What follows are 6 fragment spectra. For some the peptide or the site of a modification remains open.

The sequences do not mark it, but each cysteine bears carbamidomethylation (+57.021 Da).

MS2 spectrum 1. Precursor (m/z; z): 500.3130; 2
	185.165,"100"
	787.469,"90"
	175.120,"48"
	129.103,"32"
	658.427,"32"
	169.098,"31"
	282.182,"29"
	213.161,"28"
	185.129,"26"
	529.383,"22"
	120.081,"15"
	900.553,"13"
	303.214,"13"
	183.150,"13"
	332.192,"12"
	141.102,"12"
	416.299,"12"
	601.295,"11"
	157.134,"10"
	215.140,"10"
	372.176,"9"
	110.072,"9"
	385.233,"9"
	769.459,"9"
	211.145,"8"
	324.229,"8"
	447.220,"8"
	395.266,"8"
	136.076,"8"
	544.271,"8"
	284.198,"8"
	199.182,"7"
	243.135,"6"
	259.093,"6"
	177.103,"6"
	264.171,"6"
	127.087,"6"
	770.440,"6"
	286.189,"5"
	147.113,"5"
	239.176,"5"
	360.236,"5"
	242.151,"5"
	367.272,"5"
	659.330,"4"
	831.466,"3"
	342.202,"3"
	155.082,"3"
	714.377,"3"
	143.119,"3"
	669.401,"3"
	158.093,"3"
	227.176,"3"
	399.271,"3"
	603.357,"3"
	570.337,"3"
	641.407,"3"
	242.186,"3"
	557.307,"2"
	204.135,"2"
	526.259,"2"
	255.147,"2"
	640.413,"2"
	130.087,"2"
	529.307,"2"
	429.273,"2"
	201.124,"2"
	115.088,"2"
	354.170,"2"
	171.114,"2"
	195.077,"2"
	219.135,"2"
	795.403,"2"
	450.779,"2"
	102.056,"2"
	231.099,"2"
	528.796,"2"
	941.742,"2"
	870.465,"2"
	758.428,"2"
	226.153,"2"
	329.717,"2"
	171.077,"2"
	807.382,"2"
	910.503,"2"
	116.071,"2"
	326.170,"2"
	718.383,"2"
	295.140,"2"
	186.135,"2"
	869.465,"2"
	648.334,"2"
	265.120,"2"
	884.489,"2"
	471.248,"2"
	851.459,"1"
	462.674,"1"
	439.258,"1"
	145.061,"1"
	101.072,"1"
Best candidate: VIEEIIKR (prob. 0.98)
PTMs: none | Theoretical neutral mass: 998.6124 Da | Mass error: -1.0 ppm | Backbone bonds with an ion: 7 of 7 | Source protein: NADH-ubiquinone oxidoreductase 24 kDa subunit, mitochondrial (nuo-24, P40915) | Location: 70-77 | Measured neutral mass: 998.611 Da | Order not fixed by the main ion series: none
Marked peaks: a2+ at 185.165 | y6+ at 787.469 | y1+ at 175.120 | y5+ at 658.427 | b2+ at 213.161 | y4+ at 529.383 | y7+ at 900.553 | y2+ at 303.214 | y3+ at 416.299 | int. IE-CO at 215.140 | int. IEE at 372.176 | y6-H2O++ at 385.233 | y6-H2O+ at 769.459 | int. II-CO at 199.182 | int. IE at 243.135 | int. EE at 259.093 | y6-NH3+ at 770.440 | y2-NH3+ at 286.189 | b3+ at 342.202 | y1-NH3+ at 158.093 | int. II at 227.176 | y3-NH3+ at 399.271 | y5-NH3+ at 641.407 | int. IK at 242.186 | y5-H2O+ at 640.413 | y7++ at 450.779 | imm. E at 102.056 | int. EE-CO at 231.099 | y5++ at 329.717 | b4+ at 471.248

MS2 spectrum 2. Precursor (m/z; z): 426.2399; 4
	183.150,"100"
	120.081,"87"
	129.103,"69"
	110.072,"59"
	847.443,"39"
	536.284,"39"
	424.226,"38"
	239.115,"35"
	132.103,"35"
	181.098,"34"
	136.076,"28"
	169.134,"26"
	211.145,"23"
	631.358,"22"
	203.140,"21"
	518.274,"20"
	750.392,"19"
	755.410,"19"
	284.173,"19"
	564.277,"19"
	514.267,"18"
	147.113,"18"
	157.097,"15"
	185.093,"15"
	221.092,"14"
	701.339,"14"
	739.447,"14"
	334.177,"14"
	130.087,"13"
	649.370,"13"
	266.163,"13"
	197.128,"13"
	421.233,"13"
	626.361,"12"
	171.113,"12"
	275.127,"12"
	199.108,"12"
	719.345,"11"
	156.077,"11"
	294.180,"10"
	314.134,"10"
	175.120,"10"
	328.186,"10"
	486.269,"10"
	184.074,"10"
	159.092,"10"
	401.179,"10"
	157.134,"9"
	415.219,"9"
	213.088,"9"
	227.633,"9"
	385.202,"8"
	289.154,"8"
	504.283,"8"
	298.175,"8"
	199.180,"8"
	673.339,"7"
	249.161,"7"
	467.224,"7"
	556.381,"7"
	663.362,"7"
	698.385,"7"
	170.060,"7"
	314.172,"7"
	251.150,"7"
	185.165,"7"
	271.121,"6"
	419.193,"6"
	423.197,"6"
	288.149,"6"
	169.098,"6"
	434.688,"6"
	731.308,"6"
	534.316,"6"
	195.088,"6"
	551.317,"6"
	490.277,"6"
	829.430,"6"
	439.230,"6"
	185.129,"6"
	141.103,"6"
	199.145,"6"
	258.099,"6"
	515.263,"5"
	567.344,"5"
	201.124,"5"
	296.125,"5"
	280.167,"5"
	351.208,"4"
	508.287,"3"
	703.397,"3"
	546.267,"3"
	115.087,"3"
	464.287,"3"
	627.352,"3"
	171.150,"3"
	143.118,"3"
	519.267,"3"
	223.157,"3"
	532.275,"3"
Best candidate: YGLPTLPLPSELHHK (prob. 0.99)
PTMs: none | Theoretical neutral mass: 1700.9250 Da | Mass error: +3.2 ppm | Backbone bonds with an ion: 10 of 14 | Source protein: Small ribosomal subunit protein uS7m (rsm7, Q7S6M9) | Location: 119-133 | Measured neutral mass: 1700.930 Da | Order not fixed by the main ion series: Y1-G2, P4-T5, L6-L8
Marked peaks: y1-H2O+ at 129.103 | imm. H at 110.072 | y7+ at 847.443 | y7++ at 424.226 | imm. Y at 136.076 | y6+ at 750.392 | y2+ at 284.173 | int. PSELH at 564.277 | b5-H2O+ at 514.267 | y1+ at 147.113 | b2+ at 221.092 | int. PSELHH at 701.339 | b3+ at 334.177 | y1-NH3+ at 130.087 | y2-H2O+ at 266.163 | y3+ at 421.233 | int. PSE at 314.134 | y7-H2O++ at 415.219 | a5+ at 504.283 | int. LPS at 298.175 | int. SELH at 467.224 | y5+ at 663.362 | y4+ at 534.316 | y7-H2O+ at 829.430 | int. PSE-H2O at 296.125 | int. LPS-H2O at 280.167 | b6-H2O+ at 627.352 | b5+ at 532.275

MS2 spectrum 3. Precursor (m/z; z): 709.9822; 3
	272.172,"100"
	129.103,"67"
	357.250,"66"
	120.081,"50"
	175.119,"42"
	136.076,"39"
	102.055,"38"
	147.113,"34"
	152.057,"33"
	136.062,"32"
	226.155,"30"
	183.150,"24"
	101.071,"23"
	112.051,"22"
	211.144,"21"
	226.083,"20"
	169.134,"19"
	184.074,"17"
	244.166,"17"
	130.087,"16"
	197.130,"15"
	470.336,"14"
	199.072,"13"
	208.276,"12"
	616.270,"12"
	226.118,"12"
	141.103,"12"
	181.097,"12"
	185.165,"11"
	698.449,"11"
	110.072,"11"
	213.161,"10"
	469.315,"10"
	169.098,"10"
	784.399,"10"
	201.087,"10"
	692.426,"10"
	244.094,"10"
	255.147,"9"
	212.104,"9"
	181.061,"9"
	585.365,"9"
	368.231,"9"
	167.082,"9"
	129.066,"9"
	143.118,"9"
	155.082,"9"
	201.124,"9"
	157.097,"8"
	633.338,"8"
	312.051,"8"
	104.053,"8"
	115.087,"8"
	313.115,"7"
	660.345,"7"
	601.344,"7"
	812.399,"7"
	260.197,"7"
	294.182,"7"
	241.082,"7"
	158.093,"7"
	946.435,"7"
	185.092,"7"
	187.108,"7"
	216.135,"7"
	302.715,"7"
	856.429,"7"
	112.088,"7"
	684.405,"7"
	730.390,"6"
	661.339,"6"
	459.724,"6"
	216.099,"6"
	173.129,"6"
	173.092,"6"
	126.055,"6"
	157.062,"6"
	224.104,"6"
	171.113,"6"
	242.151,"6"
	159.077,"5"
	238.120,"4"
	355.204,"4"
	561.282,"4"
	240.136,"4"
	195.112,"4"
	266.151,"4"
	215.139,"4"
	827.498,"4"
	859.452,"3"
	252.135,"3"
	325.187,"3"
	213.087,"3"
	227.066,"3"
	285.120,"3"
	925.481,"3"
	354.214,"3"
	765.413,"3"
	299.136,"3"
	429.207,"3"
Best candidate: ENS[Phospho]SGSKSEDEAELDIPLK (prob. 0.35); ENSS[Phospho]GSKSEDEAELDIPLK (prob. 0.30); ENSSGS[Phospho]KSEDEAELDIPLK (prob. 0.20); ENSSGSKS[Phospho]EDEAELDIPLK (prob. 0.15)
Source protein: Uncharacterized protein (NCU01944, Q7SDZ2) | Location: 573-591 | Measured neutral mass: 2126.925 Da
Marked peaks, taking the likeliest candidate: y1-H2O+ at 129.103 | y3+ at 357.250 | a1+ at 102.055 | y1+ at 147.113 | b2-H2O+ at 226.083 | y1-NH3+ at 130.087 | y4+ at 470.336 | y6+ at 698.449 | b2+ at 244.094 | y5+ at 585.365 | b3-H3PO4+ at 313.115 | y2+ at 260.197 | a2+ at 216.099 | y7+ at 827.498 | b2-NH3+ at 227.066

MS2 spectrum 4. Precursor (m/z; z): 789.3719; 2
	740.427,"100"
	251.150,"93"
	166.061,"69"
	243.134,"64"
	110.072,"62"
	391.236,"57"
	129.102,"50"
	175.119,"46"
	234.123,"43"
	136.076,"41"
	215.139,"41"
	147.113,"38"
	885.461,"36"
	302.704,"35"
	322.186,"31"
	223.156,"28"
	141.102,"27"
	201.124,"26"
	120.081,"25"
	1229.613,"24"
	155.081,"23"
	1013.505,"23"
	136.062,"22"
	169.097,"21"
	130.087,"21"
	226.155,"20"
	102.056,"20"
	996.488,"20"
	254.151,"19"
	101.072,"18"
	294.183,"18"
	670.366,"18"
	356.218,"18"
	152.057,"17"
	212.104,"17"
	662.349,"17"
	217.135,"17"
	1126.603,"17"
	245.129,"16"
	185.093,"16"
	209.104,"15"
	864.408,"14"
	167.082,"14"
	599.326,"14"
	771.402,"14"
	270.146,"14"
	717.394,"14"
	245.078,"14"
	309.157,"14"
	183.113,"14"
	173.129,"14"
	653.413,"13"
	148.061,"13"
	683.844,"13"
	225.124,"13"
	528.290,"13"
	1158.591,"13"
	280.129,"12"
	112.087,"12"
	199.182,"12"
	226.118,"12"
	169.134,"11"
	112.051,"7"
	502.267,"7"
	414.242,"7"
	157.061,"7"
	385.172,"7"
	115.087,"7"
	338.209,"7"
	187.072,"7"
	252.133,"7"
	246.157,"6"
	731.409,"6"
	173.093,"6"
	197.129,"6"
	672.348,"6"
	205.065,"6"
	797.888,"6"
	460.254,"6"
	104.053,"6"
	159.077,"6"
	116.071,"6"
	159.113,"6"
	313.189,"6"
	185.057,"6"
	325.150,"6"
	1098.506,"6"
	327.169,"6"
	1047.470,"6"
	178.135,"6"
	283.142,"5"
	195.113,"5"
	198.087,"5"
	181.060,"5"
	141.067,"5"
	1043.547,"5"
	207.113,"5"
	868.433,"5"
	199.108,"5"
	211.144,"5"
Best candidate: IHADGTVS[Phospho]PTQPFK (prob. 0.65); IHADGT[Phospho]VSPTQPFK (prob. 0.30)
Source protein: Glycerol-3-phosphate O-acyltransferase (NCU05985, Q7S211) | Location: 661-674 | Measured neutral mass: 1576.729 Da
Marked peaks, taking the likeliest candidate: b2+ at 251.150 | imm. H at 110.072 | y3+ at 391.236 | y1-H2O+ at 129.102 | y1+ at 147.113 | b3+ at 322.186 | a2+ at 223.156 | imm. F at 120.081 | y12-H3PO4+ at 1229.613 | y1-NH3+ at 130.087 | imm. Q at 101.072 | y2+ at 294.183 | y6+ at 717.394 | int. PTQ-H2O at 309.157 | y13-H3PO4++ at 683.844 | y11-H3PO4+ at 1158.591 | y4-NH3+ at 502.267 | int. PTQ at 327.169 | y10-H3PO4+ at 1043.547

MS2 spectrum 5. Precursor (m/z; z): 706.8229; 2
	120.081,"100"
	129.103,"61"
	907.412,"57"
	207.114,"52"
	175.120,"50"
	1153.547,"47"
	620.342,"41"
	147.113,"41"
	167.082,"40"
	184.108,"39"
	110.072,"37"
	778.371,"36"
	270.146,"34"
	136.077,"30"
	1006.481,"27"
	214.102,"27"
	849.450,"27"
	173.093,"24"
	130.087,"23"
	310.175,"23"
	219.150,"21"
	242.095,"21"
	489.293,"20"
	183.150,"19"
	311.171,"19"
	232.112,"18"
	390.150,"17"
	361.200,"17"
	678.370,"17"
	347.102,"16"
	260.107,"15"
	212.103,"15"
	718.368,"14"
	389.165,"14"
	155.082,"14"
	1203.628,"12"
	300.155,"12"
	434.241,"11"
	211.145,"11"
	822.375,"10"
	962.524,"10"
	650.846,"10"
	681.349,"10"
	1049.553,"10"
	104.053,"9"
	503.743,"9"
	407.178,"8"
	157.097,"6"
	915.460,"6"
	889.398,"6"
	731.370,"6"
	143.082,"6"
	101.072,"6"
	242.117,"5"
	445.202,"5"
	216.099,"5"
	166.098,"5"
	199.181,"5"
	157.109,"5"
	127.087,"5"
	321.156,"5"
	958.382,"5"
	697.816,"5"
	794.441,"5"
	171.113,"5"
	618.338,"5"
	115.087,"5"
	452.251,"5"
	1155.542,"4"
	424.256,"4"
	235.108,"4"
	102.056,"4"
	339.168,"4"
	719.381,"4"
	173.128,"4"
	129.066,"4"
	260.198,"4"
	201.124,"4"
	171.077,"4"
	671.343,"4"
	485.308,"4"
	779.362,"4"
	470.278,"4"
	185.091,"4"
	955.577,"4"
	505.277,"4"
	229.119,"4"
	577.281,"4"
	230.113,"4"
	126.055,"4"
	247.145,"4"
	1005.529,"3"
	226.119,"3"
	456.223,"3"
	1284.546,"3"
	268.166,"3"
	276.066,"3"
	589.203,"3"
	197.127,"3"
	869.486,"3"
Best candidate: QMFVECEKWR (prob. 0.99)
PTMs: only the fixed ones | Theoretical neutral mass: 1411.6377 Da | Mass error: -4.5 ppm | Backbone bonds with an ion: 8 of 9 | Source protein: Sec14 cytosolic factor (NCU02263, Q7S5A2) | Location: 72-81 | Measured neutral mass: 1411.631 Da | Order not fixed by the main ion series: Q1-M2
Marked peaks: imm. F at 120.081 | y6+ at 907.412 | y1+ at 175.120 | y8+ at 1153.547 | y5+ at 778.371 | y7+ at 1006.481 | b2-H2O+ at 242.095 | y3+ at 489.293 | a2+ at 232.112 | b3-NH3+ at 390.150 | y2+ at 361.200 | b2+ at 260.107 | b3-H2O+ at 389.165 | imm. M at 104.053 | y7++ at 503.743 | b3+ at 407.178 | y6-H2O+ at 889.398 | a1+ at 101.072 | y6-H2O++ at 445.202 | y1-H2O+ at 157.109 | prec-H2O++ at 697.816 | y4+ at 618.338 | imm. E at 102.056 | y8++ at 577.281

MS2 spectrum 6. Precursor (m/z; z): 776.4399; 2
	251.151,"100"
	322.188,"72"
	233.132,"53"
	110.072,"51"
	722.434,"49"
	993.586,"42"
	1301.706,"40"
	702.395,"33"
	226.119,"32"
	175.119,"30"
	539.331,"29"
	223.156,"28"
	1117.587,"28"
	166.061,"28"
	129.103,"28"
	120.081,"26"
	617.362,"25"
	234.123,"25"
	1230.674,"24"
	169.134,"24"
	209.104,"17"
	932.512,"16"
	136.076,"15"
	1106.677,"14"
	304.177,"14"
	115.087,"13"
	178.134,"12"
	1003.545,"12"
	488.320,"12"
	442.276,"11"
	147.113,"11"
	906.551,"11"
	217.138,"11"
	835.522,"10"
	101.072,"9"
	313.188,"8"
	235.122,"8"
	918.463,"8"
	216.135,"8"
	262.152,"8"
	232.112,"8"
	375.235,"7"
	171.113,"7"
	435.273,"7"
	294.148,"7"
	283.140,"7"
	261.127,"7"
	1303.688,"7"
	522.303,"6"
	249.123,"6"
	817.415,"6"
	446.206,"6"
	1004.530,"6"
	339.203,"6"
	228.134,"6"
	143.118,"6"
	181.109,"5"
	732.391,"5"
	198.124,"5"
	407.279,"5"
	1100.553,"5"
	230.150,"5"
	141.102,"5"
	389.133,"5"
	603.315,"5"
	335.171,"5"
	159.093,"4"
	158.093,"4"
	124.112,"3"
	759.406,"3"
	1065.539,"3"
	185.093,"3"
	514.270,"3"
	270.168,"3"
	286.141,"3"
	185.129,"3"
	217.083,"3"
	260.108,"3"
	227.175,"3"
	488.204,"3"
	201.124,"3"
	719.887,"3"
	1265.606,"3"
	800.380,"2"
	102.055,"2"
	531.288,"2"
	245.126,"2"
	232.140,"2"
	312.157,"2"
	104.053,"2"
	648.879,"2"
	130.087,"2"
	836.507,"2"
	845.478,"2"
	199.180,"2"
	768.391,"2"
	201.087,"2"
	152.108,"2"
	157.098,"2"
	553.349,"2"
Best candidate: YGPQLSAIPHLLSR (prob. 0.99)
PTMs: none | Theoretical neutral mass: 1550.8569 Da | Mass error: +5.4 ppm | Backbone bonds with an ion: 9 of 13 | Source protein: Cleavage and polyadenylation specificity factor subunit 5 (NCU09014, Q7S0R9) | Location: 205-218 | Measured neutral mass: 1550.865 Da | Order not fixed by the main ion series: Y1-Q4, P9-H10
Marked peaks: imm. H at 110.072 | y6+ at 722.434 | y9+ at 993.586 | y1+ at 175.119 | imm. Y at 136.076 | y10+ at 1106.677 | y4+ at 488.320 | y8+ at 906.551 | y7+ at 835.522 | imm. Q at 101.072 | y2+ at 262.152 | y3+ at 375.235 | int. GPQ at 283.140 | b4+ at 446.206 | int. PQL at 339.203 | y1-NH3+ at 158.093 | y2-NH3+ at 245.126

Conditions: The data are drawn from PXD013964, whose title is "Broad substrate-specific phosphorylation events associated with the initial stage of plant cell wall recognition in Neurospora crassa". In terms of species, the sample is from Neurospora crassa. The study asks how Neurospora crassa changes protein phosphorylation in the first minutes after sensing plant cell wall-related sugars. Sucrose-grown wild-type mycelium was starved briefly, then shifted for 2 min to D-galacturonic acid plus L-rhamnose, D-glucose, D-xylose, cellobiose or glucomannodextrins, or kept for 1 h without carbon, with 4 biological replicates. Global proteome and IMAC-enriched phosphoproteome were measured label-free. Peptides were produced with trypsin as the protease. The experiment used Q Exactive as its mass spectrometer.